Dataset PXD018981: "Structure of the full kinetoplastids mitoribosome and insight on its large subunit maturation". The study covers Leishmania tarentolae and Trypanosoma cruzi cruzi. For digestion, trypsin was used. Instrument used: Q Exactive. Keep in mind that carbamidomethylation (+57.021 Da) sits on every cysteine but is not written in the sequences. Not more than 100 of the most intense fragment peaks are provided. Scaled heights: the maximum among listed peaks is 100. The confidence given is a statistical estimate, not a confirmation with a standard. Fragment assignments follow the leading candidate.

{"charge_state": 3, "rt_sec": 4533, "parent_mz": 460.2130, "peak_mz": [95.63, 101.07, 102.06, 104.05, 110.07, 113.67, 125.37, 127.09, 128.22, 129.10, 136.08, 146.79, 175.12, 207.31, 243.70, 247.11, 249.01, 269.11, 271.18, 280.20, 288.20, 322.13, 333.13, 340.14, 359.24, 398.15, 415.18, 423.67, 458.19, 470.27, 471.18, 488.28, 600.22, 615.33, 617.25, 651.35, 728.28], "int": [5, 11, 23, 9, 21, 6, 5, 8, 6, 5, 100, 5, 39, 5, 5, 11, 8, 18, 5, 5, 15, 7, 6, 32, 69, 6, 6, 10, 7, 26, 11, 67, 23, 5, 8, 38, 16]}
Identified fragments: 175.12 (y1 +R), 288.20 (y2 +L), 359.24 (y3 +A), 488.28 (y4 +E), 651.35 (y5 +Y), 340.14 (b3 +AMH), 471.18 (b4 +M), 600.22 (b5 +E), 728.28 (b6 +Q), 271.18 (y2-NH3), 470.27 (y4-H2O), 322.13 (b3-H2O), 269.11 (int. MH), 398.15 (int. HME), 101.07 (imm Q), 102.06 (imm E), 104.05 (imm M), 110.07 (imm H), 136.08 (imm Y)
Sequences that fit:
#1 AMHMEQYEALR 99%
Modifications: none
Formula: C58H91N17O18S2
Matched intensity: 83%
Cleavages seen: 8 of 10
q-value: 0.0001